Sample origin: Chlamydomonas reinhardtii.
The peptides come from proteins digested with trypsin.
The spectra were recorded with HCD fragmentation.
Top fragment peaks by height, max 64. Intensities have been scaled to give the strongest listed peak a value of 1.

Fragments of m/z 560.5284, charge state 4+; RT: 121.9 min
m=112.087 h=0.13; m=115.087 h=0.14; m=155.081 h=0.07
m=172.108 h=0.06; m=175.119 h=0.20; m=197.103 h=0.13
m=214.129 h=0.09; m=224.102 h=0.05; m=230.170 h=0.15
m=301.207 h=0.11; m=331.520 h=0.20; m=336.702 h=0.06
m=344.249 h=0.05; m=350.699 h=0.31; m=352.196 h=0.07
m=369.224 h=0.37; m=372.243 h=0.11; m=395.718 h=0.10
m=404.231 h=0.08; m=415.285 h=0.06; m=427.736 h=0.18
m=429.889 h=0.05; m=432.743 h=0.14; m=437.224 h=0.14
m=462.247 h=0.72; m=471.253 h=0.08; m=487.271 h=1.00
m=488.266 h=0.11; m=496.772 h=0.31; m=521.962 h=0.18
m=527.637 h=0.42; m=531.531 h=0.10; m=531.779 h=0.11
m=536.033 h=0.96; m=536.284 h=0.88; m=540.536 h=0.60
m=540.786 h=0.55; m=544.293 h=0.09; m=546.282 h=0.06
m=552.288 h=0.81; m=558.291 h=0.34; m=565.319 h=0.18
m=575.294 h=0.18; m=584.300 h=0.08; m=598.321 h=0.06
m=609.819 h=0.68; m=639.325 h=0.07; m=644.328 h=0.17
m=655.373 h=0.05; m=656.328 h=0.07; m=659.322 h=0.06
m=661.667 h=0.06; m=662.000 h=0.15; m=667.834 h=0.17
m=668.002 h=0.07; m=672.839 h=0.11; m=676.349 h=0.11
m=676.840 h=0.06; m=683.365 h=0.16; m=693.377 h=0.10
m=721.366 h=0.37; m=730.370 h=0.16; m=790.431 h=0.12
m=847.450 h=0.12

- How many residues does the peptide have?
  It contains 19 residues.

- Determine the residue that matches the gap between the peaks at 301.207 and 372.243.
  They sit 71.036 apart, and that matches alanine (A) (residue mass 71.037).

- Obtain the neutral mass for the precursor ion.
  2238.084 Da, found by subtracting 1.00728 from the m/z and multiplying the difference by 4.

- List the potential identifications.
  (tmt)-AADGRPGS(ph)PEQGPQGRPPR - almost certain, 99%

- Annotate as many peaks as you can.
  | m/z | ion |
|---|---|
| 112.087 | Imm-R-NH3 |
| 155.081 | internal-PG |
| 175.119 | y1 |
| 214.129 | internal-GR |
| 230.170 | cleaved tag |
| 301.207 | b1 |
| 331.520 | y9+++ |
| 344.249 | a2 |
| 350.699 | b5++ |
| 352.196 | y3-NH3 |
| 369.224 | y3 |
| 372.243 | b2 |
| 395.718 | y7-NH3++ |
| 404.231 | y7++ |
| 427.736 | b7++ |
| 432.743 | y8++ |
| 462.247 | b8-H3PO4++ |
| 487.271 | b3 |
| 496.772 | y9++ |
| 536.033 | precursor-H3PO4++++ |
| 536.284 | precursor-H3PO4++++ isotope |
| 544.293 | b4 |
| 552.288 | y10-H2O++ |
| 565.319 | y5-NH3 |
| 575.294 | b10-H3PO4++ |
| 609.819 | y11++ |
| 639.325 | b11-H3PO4++ |
| 644.328 | y12-H3PO4++ |
| 667.834 | b12-H3PO4++ |
| 672.839 | y13-H3PO4++ |
| 683.365 | b5-NH3 |
| 693.377 | y6-NH3 |
| 721.366 | y14-H3PO4++ |
| 790.431 | y7-NH3 |
| 847.450 | y8-NH3 |